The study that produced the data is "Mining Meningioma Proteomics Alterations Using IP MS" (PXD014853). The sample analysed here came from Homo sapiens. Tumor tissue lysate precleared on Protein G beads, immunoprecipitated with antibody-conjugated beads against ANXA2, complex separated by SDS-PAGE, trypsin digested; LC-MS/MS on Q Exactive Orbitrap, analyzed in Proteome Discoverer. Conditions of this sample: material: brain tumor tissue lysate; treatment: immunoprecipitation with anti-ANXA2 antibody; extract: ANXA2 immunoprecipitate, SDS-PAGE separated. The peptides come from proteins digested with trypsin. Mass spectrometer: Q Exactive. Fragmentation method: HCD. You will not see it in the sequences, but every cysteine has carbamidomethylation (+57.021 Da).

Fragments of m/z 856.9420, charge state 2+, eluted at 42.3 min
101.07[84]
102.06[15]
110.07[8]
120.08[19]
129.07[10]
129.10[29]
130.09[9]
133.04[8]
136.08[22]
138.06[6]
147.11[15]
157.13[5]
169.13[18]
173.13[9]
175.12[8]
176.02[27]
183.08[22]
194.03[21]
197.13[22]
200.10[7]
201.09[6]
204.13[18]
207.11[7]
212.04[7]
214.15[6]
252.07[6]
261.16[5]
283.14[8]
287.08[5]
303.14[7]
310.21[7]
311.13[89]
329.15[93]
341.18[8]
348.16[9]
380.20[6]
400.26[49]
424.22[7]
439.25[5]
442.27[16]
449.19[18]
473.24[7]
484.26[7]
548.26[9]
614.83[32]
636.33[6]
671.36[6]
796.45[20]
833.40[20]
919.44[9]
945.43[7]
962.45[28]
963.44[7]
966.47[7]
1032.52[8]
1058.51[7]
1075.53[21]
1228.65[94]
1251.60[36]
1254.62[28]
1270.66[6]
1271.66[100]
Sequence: EAQLPVIENK[Carbamyl]VCNR
Match confidence: good
Other contenders: none close
PTMs: carbamylation on K10; Theoretical neutral mass: 1711.8676 Da; Error: +1.1 ppm; Intensity explained: 48%; Bond coverage: 9 of 13; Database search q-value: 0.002; Protein match: Plasminogen (PLG, P00747); Protein positions: 718-731
Annotation: imm Q at 101.07, a1+ at 102.06, imm C(cam) at 133.04, y1+ at 175.12, b2-H2O+ at 183.08, b2+ at 201.09, internal LPV at 310.21, b3-H2O+ at 311.13, b3+ at 329.15, b4-H2O+ at 424.22, internal PVIE at 439.25, y3+ at 449.19, y4+ at 548.26, y10++ at 636.33, y6+ at 833.40, y7-NH3+ at 945.43, y7+ at 962.45, y8-NH3+ at 1058.51, y8+ at 1075.53, y10-NH3+ at 1254.62, y10+ at 1271.66